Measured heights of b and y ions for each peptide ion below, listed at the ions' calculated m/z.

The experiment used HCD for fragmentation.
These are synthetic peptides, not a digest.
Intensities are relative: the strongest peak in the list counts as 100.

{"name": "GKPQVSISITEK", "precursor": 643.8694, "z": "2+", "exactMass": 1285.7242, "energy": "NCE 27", "peaks": [[147.113, 3, "y1"], [186.124, 11, "b2"], [276.155, 2, "y2"], [283.176, 1, "b3"], [377.203, 4, "y3"], [399.229, 1, "b8 2+"], [411.235, 1, "b4"], [490.287, 1, "y4"], [502.785, 1, "y9 2+"], [510.303, 2, "b5"], [551.311, 100, "y10 2+"], [577.319, 3, "y5"], [597.336, 1, "b6"], [615.359, 1, "y11 2+"], [690.403, 2, "y6"], [710.420, 1, "b7"], [777.435, 10, "y7"], [797.452, 1, "b8"], [876.504, 11, "y8"], [910.536, 1, "b9"], [1004.562, 3, "y9"], [1011.583, 1, "b10"], [1101.615, 22, "y10"], [1140.626, 1, "b11"]]}

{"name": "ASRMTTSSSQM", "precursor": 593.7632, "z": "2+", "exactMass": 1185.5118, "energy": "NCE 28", "peaks": [[150.058, 45, "y1"], [159.076, 5, "b2"], [278.117, 40, "y2"], [315.178, 11, "b3"], [365.149, 12, "y3"], [411.692, 18, "b8 2+"], [455.208, 14, "b9 2+"], [519.238, 12, "b10 2+"], [539.213, 5, "y5"], [547.266, 33, "b5"], [640.261, 6, "y6"], [648.313, 34, "b6"], [735.345, 52, "b7"], [822.377, 100, "b8"], [909.409, 85, "b9"], [1037.468, 51, "b10"]]}

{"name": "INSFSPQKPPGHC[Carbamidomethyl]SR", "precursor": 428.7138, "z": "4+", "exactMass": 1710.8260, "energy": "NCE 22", "peaks": [[175.119, 3, "y1"], [228.134, 24, "b2"], [262.151, 2, "y2"], [388.529, 35, "y10 3+"], [405.687, 25, "y7 2+"], [417.540, 43, "y11 3+"], [466.563, 13, "y12 3+"], [469.735, 9, "y8 2+"], [495.574, 65, "y13 3+"], [533.588, 81, "y14 3+"], [549.267, 29, "b5"], [582.291, 100, "y10 2+"], [625.807, 90, "y11 2+"], [646.320, 3, "b6"], [699.341, 30, "y12 2+"], [713.315, 4, "y6"], [810.368, 19, "y7"]]}

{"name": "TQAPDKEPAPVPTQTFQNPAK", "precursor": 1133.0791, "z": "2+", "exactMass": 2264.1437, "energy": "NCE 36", "peaks": [[230.114, 100, "b2"], [301.151, 22, "b3"], [315.203, 56, "y3"], [429.246, 18, "y4"], [557.304, 17, "y5"], [770.368, 43, "b7"], [1131.579, 78, "y10"], [1134.579, 15, "b11"], [1327.700, 49, "y12"], [1495.790, 71, "y14"]]}

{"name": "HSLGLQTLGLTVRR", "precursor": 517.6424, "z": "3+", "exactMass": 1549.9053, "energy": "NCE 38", "peaks": [[175.119, 36, "y1"], [198.106, 1, "b4 2+"], [215.648, 1, "y3 2+"], [225.098, 43, "b2"], [254.648, 1, "b5 2+"], [266.172, 1, "y4 2+"], [318.677, 1, "b6 2+"], [322.714, 1, "y5 2+"], [331.220, 2, "y2"], [338.182, 3, "b3"], [351.224, 3, "y6 2+"], [369.201, 2, "b7 2+"], [395.204, 6, "b4"], [407.767, 5, "y7 2+"], [430.288, 2, "y3"], [458.290, 6, "y8 2+"], [508.288, 10, "b5"], [522.320, 8, "y9 2+"], [531.336, 5, "y4"], [578.862, 7, "y10 2+"], [607.372, 39, "y11 2+"], [636.346, 6, "b6"], [644.420, 3, "y5"], [663.914, 55, "y12 2+"], [688.904, 2, "b13 2+"], [701.442, 14, "y6"], [707.430, 100, "y13 2+"], [737.394, 3, "b7"], [814.526, 4, "y7"], [907.500, 1, "b9"], [915.573, 6, "y8"], [1043.632, 3, "y9"], [1213.738, 1, "y11"]]}

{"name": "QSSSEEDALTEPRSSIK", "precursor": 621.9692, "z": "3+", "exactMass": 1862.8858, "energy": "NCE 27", "peaks": [[147.113, 19, "y1"], [216.098, 12, "b2"], [260.197, 2, "y2"], [344.211, 11, "y6 2+"], [408.732, 3, "y7 2+"], [459.256, 16, "y8 2+"], [515.798, 21, "y9 2+"], [551.317, 32, "y10 2+"], [608.830, 55, "y11 2+"], [673.352, 100, "y12 2+"], [687.415, 25, "y6"], [737.873, 48, "y13 2+"], [781.389, 38, "y14 2+"], [802.855, 3, "b15 2+"], [816.457, 8, "y7"], [824.905, 55, "y15 2+"], [859.397, 4, "b16 2+"], [868.421, 26, "y16 2+"], [917.505, 24, "y8"], [1030.589, 6, "y9"]]}

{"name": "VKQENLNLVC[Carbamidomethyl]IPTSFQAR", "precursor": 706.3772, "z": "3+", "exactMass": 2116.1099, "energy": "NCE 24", "peaks": [[175.119, 1, "y1"], [228.171, 1, "b2"], [246.156, 1, "y2"], [374.215, 1, "y3"], [403.711, 40, "y7 2+"], [413.725, 3, "b7 2+"], [460.253, 4, "y8 2+"], [470.267, 7, "b8 2+"], [485.272, 1, "b4"], [519.801, 4, "b9 2+"], [521.283, 3, "y4"], [540.269, 1, "y9 2+"], [599.315, 1, "b5"], [599.816, 10, "b10 2+"], [608.315, 5, "y5"], [656.358, 3, "b11 2+"], [709.363, 6, "y6"], [712.399, 2, "b6"], [806.416, 100, "y7"], [826.442, 6, "b7"], [919.500, 9, "y8"], [939.526, 12, "b8"], [1038.594, 11, "b9"], [1079.530, 18, "y9"], [1178.599, 2, "y10"], [1198.625, 9, "b10"], [1311.709, 9, "b11"]]}

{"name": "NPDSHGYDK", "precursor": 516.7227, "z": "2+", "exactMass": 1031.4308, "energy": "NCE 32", "peaks": [[147.113, 16, "y1"], [212.103, 8, "b2"], [262.140, 10, "y2"], [310.145, 2, "y5 2+"], [327.130, 3, "b3"], [353.661, 5, "y6 2+"], [411.175, 9, "y7 2+"], [414.162, 1, "b4"], [425.203, 3, "y3"], [459.701, 100, "y8 2+"], [482.225, 17, "y4"], [551.221, 1, "b5"], [608.242, 1, "b6"], [619.283, 9, "y5"], [706.315, 28, "y6"], [771.306, 2, "b7"], [821.342, 23, "y7"], [886.333, 3, "b8"], [918.395, 14, "y8"]]}

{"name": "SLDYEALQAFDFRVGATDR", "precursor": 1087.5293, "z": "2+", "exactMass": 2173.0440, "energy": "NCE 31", "peaks": [[175.119, 44, "y1"], [201.123, 3, "b2"], [290.146, 1, "y2"], [316.150, 12, "b3"], [391.194, 2, "y3"], [519.252, 6, "y5"], [608.256, 5, "b5"], [618.321, 8, "y6"], [627.815, 3, "y11 2+"], [679.293, 12, "b6"], [691.844, 3, "y12 2+"], [748.386, 6, "y13 2+"], [783.905, 27, "y14 2+"], [792.377, 7, "b7"], [848.426, 3, "y15 2+"], [920.436, 4, "b8"], [921.490, 42, "y8"], [929.958, 100, "y16 2+"], [987.471, 7, "y17 2+"], [991.473, 7, "b9"], [1036.517, 2, "y9"], [1138.542, 2, "b10"], [1183.585, 2, "y10"], [1253.568, 5, "b11"], [1495.765, 1, "y13"], [1556.738, 3, "b13"], [1999.940, 12, "b18"]]}

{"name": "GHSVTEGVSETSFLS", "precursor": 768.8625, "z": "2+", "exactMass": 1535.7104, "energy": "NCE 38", "peaks": [[106.050, 4, "y1"], [110.071, 23, "Imm-H"], [195.088, 53, "b2"], [219.134, 43, "y2"], [282.120, 39, "b3"], [334.654, 5, "b7 2+"], [381.188, 19, "b4"], [384.188, 8, "b8 2+"], [427.704, 11, "b9 2+"], [482.236, 15, "b5"], [611.278, 29, "b6"], [668.300, 68, "b7"], [767.368, 100, "b8"], [854.400, 35, "b9"], [983.443, 19, "b10"], [1084.491, 4, "b11"], [1171.523, 9, "b12"], [1318.591, 5, "b13"]]}

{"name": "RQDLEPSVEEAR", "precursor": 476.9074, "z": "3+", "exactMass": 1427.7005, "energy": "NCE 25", "peaks": [[175.119, 2, "y1"], [246.156, 9, "y2"], [252.624, 1, "y4 2+"], [257.143, 2, "b4 2+"], [285.167, 2, "b2"], [302.158, 3, "y5 2+"], [321.664, 3, "b5 2+"], [370.190, 2, "b6 2+"], [375.199, 10, "y3"], [394.201, 88, "y7 2+"], [400.194, 27, "b3"], [413.706, 2, "b7 2+"], [463.241, 1, "b8 2+"], [504.241, 38, "y4"], [513.278, 44, "b4"], [603.310, 24, "y5"], [642.321, 100, "b5"], [690.342, 27, "y6"], [787.394, 45, "y7"], [826.405, 10, "b7"], [916.437, 1, "y8"], [925.474, 2, "b8"]]}

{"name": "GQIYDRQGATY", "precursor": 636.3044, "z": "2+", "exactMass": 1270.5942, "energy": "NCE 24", "peaks": [[182.081, 19, "y1"], [186.087, 84, "b2"], [283.129, 55, "y2"], [299.171, 32, "b3"], [411.187, 2, "y4"], [459.725, 3, "b8 2+"], [462.235, 5, "b4"], [495.244, 10, "b9 2+"], [539.246, 4, "y5"], [543.764, 18, "y9 2+"], [545.767, 42, "b10 2+"], [577.262, 2, "b5"], [607.794, 3, "y10 2+"], [695.347, 10, "y6"], [733.363, 6, "b6"], [810.374, 33, "y7"], [861.421, 11, "b7"], [918.443, 12, "b8"], [973.437, 100, "y8"], [989.480, 66, "b9"], [1086.521, 49, "y9"], [1090.528, 14, "b10"]]}

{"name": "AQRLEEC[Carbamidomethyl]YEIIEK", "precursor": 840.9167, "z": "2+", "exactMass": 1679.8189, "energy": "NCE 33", "peaks": [[147.113, 25, "y1"], [200.103, 1, "b2"], [276.155, 32, "y2"], [356.204, 5, "b3"], [389.239, 27, "y3"], [444.206, 9, "b7 2+"], [469.288, 1, "b4"], [502.324, 12, "y4"], [525.737, 12, "b8 2+"], [590.259, 31, "b9 2+"], [598.331, 11, "b5"], [631.366, 4, "y5"], [646.801, 4, "b10 2+"], [727.373, 16, "b6"], [887.404, 20, "b7"], [1050.467, 15, "b8"], [1083.503, 2, "y8"], [1179.510, 100, "b9"], [1292.594, 51, "b10"], [1405.678, 18, "b11"], [1534.721, 12, "b12"]]}